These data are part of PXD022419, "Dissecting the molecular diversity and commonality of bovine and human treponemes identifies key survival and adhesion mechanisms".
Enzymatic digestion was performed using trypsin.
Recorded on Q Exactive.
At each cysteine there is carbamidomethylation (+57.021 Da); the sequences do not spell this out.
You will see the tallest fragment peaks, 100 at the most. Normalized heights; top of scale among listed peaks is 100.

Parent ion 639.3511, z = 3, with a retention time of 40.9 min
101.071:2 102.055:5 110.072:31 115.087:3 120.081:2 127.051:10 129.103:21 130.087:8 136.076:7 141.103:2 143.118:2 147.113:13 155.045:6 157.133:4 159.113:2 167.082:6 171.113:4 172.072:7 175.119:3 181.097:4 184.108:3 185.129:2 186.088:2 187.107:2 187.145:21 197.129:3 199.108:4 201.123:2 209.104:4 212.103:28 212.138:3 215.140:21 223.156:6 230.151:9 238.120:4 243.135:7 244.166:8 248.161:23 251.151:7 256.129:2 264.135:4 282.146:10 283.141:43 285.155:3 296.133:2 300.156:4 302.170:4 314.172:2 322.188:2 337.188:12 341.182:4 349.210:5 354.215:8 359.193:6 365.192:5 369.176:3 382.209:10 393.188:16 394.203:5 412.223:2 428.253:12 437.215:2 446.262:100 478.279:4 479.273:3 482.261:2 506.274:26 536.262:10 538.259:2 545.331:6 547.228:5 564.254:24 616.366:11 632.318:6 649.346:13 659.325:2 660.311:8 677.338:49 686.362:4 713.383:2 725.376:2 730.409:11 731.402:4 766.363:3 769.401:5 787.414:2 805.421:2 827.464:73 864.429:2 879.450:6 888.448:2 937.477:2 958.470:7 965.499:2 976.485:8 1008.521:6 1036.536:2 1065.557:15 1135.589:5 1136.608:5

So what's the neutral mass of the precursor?
The value is 1915.031 Da, the product of (m/z − 1.00728) and 3.

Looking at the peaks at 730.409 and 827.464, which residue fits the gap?
Measured gap 97.055 versus residue mass 97.053: a match to proline (P).

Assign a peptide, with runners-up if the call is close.
GNPSAHIPTTIPNAVPTTK - 99%

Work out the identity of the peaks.
110.072 = imm(H), 129.103 = y1-H2O, 130.087 = y1-NH3, 143.118 = int(AV-CO), 147.113 = y1, 155.045 = b2-NH3, 171.113 = int(AV), 172.072 = b2, 181.097 = int(PT-H2O), 184.108 = int(NP-CO), 186.088 = int(NA), 187.145 = int(TI-CO), 197.129 = int(VP), 199.108 = int(PT), 209.104 = int(AH), 212.103 = int(NP), 215.140 = int(TI), 223.156 = int(HI-CO), 230.151 = y2-H2O, 238.120 = int(PSA-H2O), 248.161 = y2, 251.151 = int(HI), 256.129 = int(PSA), 282.146 = int(PTT-H2O), 283.141 = int(PNA), 285.155 = int(NAV), 300.156 = int(PTT), 322.188 = int(AHI), 349.210 = y3, 382.209 = int(PNAV), 393.188 = int(PSAH), 428.253 = y4-H2O, 446.262 = y4, 506.274 = int(PSAHI), 536.262 = a6, 545.331 = y5, 547.228 = b6-NH3, 564.254 = b6, 616.366 = y6, 649.346 = a7, 659.325 = b7-H2O, 660.311 = b7-NH3, 677.338 = b7, 686.362 = b14^2, 713.383 = y7-NH3, 730.409 = y7, 827.464 = y8, 958.470 = b10-H2O, 976.485 = b10

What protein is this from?
Uncharacterized protein (HMPREF9195_02368, A0AA87TFG2, Treponema medium), residues 537 to 555.